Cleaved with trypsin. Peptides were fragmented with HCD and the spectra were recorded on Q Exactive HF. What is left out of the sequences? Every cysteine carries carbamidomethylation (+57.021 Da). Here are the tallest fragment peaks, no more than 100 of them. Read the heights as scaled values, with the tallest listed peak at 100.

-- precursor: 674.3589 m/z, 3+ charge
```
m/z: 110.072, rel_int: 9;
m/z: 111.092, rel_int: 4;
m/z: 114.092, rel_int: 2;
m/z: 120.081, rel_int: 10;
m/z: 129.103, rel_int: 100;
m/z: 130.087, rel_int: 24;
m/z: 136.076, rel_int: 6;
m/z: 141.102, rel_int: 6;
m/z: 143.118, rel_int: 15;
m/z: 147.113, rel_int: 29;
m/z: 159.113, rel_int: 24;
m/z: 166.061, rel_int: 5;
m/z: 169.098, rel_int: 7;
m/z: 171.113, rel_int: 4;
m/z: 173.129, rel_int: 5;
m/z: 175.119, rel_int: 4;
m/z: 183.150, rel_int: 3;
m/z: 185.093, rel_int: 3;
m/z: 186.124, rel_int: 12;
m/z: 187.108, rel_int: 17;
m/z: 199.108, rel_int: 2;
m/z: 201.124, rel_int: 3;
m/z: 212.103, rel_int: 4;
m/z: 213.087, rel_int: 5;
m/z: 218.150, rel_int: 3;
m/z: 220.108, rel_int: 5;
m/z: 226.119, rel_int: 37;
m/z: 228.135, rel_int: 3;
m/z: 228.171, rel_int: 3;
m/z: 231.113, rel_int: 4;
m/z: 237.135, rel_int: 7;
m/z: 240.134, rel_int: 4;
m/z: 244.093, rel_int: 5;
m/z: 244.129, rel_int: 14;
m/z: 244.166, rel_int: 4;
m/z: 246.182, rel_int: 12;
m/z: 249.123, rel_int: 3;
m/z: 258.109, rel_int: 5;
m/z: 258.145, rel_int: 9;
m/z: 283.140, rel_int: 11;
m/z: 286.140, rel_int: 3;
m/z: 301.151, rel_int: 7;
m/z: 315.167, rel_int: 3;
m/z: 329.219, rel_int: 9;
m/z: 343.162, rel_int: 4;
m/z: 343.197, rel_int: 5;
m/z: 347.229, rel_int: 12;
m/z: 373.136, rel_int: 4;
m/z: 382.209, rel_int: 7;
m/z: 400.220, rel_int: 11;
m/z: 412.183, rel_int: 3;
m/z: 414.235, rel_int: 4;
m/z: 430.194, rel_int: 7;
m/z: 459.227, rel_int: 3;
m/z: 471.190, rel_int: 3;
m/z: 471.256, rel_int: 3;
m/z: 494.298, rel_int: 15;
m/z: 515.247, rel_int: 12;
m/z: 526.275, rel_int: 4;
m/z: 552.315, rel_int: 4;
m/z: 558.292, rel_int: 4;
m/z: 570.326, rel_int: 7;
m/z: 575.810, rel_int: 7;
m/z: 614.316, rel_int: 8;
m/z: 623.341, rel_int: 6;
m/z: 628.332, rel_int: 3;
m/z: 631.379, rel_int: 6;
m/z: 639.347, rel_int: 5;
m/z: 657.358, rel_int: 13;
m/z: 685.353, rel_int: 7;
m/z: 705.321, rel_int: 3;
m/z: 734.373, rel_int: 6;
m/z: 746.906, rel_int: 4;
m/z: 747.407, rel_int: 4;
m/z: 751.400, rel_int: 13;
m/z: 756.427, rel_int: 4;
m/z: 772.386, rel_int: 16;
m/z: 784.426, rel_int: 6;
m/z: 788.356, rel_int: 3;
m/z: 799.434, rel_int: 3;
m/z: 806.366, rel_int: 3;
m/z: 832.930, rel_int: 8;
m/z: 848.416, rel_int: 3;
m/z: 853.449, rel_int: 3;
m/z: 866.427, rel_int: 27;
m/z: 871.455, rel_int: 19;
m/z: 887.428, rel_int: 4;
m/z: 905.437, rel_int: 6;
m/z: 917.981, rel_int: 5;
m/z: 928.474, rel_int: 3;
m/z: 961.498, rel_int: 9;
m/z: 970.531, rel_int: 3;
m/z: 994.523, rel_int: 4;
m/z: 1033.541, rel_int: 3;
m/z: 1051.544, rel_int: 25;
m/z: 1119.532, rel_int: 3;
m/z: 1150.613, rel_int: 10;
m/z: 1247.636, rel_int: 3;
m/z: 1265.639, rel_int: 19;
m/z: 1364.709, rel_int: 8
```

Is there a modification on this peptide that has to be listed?
No modifications to list.

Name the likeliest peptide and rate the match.
VSGLGDKVDVGKDQEFTVK
Certainty: 99%

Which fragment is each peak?
y1-H2O	129.103
b3-H2O	226.119
y1	147.113
y7	866.427
y9	1051.544
y1-NH3	130.087
a2	159.113
b9	871.455
y11	1265.639
b2	187.108
y4	494.298
internal GL-CO	143.118
b3	244.129
y6	751.400
b7	657.358
y2	246.182
y3	347.229
internal GK	186.124
internal GDKV	400.220
y10	1150.613
imm(F)	120.081
y3-H2O	329.219
y18 2+	961.498
internal SGL	258.145
y15 2+	832.930
y12	1364.709
y10 2+	575.810
internal GDK	301.151
b2-H2O	169.098
y5	623.341
y6-NH3	734.373
internal DKV	343.197
internal DQ	244.093
internal TV-CO	173.129
b7-H2O	639.347
y17 2+	917.981
internal QE	258.109
internal DQE	373.136
internal GL	171.113
y8	994.523
internal GLGD	343.162
y9 2+	526.275
b5	414.235
internal FT-H2O	231.113
y13 2+ isotope	747.407
b8	756.427
y13 2+	746.906
internal SGL-H2O	240.134
internal FT	249.123
internal SGLG	315.167
y2-H2O	228.171
internal TV	201.124
y7-H2O	848.416
y11-H2O	1247.636
b10	970.531
b9-H2O	853.449
internal LGD	286.140
internal GLG	228.135
y9-H2O	1033.541

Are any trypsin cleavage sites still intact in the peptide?
After K7 and K12; 2 in total.